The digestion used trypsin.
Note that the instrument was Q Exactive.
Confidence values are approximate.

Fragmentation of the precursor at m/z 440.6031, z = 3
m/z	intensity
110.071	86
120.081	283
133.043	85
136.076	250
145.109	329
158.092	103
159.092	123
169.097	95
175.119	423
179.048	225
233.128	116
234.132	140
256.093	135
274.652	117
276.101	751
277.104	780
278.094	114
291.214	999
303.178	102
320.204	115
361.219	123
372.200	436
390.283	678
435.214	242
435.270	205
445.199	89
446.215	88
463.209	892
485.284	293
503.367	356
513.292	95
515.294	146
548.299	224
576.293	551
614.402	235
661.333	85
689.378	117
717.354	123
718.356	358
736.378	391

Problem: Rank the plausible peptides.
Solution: [iTRAQ4plex]-ASC[Carbamidomethyl]ILQLVK[iTRAQ4plex]
Confidence: firm

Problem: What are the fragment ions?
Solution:
291.214	y1
390.283	y2
503.367	y3
303.178	b2
463.209	b3
576.293	b4
689.378	b5
614.402	y4-NH3
445.199	b3-H2O
435.214	a3
548.299	a4
133.043	imm. C(cam)
145.109	intact tag

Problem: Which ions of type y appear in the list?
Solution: y1, y2 and y3.